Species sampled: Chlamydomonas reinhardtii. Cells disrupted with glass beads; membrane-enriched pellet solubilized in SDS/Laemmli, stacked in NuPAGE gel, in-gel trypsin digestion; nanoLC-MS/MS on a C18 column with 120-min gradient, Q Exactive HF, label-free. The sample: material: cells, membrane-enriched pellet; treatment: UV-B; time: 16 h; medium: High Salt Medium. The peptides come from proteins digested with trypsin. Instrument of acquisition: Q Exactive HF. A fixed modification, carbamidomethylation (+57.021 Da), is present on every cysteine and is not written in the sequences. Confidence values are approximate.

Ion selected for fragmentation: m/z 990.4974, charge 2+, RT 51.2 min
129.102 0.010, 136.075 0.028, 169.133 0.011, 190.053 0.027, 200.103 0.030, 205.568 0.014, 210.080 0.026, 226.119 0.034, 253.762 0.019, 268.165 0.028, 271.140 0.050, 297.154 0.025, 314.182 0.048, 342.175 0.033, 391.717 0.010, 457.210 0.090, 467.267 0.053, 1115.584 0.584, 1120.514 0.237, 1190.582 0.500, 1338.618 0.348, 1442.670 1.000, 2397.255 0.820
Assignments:
| m/z | ion |
|---|---|
| 129.102 | y1-H2O |
| 200.103 | b3 |
| 268.165 | int(APV) |
| 271.140 | b4 |
| 314.182 | a5 |
| 342.175 | b5 |
| 1115.584 | y13 |
| 1442.670 | y16 |
Top candidate: GAAAAPVPDDPTAAAAMAAAAAK
Conf.: uncertain